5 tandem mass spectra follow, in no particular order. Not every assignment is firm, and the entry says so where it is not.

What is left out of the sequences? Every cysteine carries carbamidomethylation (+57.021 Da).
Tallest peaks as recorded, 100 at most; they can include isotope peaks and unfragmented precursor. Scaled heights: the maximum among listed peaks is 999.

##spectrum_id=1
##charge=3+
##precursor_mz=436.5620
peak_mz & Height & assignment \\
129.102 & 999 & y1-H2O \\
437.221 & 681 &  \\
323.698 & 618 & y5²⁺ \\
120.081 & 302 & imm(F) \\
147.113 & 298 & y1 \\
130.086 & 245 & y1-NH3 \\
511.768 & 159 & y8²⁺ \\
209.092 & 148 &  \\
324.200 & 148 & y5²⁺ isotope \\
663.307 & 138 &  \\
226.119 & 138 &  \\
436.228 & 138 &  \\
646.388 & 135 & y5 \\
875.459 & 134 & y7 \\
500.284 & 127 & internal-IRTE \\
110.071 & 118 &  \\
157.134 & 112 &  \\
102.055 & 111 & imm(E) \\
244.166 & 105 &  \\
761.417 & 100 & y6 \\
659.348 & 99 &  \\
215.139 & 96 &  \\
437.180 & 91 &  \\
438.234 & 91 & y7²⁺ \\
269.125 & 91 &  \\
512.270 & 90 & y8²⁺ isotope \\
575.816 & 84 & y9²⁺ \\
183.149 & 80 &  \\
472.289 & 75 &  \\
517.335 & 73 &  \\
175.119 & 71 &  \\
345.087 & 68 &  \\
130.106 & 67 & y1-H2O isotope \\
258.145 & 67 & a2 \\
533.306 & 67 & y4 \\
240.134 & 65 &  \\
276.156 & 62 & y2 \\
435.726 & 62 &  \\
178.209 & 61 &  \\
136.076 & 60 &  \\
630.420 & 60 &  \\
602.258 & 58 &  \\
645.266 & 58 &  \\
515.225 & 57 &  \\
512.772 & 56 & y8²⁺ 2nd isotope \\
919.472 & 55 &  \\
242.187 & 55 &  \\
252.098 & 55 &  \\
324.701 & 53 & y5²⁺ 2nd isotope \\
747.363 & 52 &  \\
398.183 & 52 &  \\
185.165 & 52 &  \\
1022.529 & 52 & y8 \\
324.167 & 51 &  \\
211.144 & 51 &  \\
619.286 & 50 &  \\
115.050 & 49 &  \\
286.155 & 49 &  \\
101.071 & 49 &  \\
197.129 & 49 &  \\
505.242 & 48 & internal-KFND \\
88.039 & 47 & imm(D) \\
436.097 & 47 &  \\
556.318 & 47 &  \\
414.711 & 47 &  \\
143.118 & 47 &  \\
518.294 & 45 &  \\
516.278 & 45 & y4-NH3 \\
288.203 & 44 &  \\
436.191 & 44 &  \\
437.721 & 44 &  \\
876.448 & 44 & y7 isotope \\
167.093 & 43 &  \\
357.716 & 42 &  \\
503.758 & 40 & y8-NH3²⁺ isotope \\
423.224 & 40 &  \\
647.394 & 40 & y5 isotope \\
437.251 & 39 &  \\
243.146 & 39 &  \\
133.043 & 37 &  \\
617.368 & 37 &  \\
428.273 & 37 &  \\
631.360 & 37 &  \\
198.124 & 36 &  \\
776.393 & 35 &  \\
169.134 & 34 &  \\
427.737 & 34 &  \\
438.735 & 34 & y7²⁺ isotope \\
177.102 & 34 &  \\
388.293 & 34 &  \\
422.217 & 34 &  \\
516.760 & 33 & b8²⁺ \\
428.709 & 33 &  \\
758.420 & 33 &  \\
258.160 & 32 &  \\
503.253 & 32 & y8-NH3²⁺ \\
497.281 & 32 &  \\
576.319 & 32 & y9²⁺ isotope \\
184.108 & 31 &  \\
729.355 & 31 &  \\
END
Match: (+42.01)-N(+0.98)KFNDIRTEK
Chance of being right: 85%
Close rivals: (+42.01)-NKFNDIRTEK as its M+1 isotope 5%
Modified residues: acetylation on the N-terminus and deamidation on N1
Error: +9.5 ppm
Bond coverage: 8 of 9
Residues the ladder does not order: R7-T8

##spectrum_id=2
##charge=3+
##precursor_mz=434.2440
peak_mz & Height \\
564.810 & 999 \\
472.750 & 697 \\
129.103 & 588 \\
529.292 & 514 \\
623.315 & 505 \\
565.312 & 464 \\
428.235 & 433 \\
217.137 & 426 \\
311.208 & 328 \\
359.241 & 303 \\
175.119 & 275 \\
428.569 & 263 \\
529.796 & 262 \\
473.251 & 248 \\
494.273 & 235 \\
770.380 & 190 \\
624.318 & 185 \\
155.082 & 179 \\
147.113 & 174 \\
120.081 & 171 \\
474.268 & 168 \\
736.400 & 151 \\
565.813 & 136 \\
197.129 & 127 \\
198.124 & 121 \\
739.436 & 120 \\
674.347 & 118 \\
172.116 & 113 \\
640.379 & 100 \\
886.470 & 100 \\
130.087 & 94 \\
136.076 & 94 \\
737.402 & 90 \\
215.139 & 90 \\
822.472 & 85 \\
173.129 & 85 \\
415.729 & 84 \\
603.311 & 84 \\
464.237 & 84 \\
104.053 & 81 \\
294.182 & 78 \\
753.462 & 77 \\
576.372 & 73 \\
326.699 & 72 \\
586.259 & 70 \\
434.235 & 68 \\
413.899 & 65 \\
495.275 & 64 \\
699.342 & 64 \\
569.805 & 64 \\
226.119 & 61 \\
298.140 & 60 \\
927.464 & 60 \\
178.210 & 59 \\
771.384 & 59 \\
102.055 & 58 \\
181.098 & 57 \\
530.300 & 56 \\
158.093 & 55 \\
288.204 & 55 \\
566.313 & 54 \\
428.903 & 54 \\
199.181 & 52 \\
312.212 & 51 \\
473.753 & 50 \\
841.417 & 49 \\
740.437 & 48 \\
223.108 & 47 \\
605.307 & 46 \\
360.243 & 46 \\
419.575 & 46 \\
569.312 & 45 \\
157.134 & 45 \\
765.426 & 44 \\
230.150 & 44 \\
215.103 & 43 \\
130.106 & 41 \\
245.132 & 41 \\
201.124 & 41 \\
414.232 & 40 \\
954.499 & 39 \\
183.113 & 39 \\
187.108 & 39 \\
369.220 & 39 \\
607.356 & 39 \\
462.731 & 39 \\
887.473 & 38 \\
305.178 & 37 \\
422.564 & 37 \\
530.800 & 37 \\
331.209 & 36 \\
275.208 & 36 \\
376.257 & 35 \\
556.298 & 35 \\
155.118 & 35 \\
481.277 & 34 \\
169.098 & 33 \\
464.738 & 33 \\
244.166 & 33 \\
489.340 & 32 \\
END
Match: unknown

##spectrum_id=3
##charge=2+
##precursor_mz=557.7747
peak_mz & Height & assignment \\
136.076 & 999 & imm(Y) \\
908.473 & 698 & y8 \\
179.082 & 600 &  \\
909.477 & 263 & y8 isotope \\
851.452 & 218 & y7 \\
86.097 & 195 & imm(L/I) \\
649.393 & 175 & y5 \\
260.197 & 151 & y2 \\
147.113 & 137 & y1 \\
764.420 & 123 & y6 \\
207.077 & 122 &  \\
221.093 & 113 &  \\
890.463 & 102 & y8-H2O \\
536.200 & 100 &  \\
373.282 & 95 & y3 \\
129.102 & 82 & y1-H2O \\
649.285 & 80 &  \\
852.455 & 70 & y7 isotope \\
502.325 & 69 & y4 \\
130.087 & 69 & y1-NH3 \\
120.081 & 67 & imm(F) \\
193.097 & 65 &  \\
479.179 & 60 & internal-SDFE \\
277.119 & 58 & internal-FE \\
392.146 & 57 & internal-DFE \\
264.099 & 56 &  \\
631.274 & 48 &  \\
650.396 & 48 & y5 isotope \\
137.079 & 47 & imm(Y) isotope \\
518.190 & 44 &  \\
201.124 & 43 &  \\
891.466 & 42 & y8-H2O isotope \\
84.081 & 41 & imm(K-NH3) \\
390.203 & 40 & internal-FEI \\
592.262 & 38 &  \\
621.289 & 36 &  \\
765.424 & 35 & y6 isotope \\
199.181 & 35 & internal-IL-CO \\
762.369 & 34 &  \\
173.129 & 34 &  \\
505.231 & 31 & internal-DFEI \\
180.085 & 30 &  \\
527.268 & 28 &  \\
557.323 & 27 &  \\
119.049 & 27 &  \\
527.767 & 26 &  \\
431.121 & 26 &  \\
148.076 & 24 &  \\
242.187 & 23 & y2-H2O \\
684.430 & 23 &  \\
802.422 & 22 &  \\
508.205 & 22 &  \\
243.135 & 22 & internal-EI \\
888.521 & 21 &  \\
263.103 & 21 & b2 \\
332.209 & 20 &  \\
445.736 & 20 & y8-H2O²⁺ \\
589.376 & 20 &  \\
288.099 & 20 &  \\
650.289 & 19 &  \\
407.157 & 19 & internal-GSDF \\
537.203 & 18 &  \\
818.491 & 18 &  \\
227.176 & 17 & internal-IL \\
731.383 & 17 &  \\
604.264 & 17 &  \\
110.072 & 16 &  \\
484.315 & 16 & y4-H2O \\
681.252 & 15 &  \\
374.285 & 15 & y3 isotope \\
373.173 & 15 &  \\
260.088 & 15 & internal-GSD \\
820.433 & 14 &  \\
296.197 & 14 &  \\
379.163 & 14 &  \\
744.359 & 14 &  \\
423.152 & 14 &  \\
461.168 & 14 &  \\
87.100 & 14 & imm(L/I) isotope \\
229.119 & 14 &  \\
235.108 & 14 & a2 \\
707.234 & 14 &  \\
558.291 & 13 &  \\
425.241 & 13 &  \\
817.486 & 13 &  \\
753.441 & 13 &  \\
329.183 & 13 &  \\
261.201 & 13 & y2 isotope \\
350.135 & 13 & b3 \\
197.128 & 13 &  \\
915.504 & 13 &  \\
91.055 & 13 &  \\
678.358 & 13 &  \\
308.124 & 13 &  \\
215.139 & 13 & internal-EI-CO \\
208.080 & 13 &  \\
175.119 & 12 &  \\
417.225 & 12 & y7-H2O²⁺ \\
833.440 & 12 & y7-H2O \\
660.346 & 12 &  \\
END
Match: (+42.01)-YGSDFEILK as its M+1 isotope
Chance of being right: 90%
Close rivals: none in contention
Modified residues: acetylation on the N-terminus
Bond coverage: 8 of 8
Residues the ladder does not order: none

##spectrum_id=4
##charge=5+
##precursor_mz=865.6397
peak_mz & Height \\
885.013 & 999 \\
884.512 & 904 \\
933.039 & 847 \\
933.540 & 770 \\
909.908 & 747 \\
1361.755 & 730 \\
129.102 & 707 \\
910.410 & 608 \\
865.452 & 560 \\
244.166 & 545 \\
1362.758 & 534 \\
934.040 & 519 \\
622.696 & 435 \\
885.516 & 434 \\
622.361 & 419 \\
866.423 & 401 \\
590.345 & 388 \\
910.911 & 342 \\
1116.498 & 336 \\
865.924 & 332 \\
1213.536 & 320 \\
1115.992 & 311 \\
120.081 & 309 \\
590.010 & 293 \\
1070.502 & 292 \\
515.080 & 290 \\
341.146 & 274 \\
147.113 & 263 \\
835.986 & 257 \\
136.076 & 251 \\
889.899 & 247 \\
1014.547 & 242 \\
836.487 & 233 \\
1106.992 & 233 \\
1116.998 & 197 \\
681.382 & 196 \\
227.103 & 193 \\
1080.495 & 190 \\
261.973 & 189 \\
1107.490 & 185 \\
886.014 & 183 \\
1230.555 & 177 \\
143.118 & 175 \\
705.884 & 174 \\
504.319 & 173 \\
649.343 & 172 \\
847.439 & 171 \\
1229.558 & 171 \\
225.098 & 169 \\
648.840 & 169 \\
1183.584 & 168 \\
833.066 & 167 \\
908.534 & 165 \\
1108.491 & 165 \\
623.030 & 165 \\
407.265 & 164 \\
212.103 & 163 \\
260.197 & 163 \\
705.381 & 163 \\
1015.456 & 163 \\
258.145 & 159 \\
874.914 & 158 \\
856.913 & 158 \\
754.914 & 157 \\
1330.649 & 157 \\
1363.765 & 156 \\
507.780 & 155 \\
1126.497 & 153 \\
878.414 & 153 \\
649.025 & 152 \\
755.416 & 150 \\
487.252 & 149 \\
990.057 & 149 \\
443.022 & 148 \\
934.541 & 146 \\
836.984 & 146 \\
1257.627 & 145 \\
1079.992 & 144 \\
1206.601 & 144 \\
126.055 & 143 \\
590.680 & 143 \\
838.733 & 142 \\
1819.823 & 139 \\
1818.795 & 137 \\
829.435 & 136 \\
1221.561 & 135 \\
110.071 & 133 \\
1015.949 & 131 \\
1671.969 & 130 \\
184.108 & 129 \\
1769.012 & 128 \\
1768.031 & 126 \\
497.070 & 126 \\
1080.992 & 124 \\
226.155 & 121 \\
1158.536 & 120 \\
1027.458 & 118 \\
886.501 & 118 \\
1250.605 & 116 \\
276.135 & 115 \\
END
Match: not identified

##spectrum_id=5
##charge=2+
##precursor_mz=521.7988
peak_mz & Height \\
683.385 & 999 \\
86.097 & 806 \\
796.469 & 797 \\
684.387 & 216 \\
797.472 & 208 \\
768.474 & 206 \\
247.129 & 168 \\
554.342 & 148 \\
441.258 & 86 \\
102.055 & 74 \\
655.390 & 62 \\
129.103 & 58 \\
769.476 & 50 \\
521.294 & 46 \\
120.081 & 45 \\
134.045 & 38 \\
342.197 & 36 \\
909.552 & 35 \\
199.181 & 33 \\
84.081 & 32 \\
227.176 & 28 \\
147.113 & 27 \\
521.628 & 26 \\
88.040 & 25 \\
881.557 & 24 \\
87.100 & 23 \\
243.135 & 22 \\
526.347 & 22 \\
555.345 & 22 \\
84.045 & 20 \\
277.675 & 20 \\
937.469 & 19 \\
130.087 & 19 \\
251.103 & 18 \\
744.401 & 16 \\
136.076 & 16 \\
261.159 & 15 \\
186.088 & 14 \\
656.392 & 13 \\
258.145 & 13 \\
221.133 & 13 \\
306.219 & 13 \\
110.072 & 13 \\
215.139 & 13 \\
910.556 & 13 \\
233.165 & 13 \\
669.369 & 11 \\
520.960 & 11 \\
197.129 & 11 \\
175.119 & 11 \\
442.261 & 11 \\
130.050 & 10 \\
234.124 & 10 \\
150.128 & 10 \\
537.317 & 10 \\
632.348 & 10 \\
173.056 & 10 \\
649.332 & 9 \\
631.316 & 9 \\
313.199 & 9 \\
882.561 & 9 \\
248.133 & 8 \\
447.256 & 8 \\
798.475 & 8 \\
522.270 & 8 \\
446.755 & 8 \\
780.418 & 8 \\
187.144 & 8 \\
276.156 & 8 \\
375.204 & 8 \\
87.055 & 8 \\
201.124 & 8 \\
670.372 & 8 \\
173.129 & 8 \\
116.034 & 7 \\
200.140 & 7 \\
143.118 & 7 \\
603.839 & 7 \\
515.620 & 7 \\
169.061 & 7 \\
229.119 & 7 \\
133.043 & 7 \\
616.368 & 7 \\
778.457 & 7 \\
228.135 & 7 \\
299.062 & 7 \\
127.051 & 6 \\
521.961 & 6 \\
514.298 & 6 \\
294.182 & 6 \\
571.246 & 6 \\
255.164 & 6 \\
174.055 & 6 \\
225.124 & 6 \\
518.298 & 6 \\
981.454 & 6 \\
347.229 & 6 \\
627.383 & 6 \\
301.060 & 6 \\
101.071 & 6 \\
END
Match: no peptide assigned

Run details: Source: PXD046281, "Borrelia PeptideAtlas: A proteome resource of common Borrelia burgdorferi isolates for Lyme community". The sample comes from Borreliella burgdorferi. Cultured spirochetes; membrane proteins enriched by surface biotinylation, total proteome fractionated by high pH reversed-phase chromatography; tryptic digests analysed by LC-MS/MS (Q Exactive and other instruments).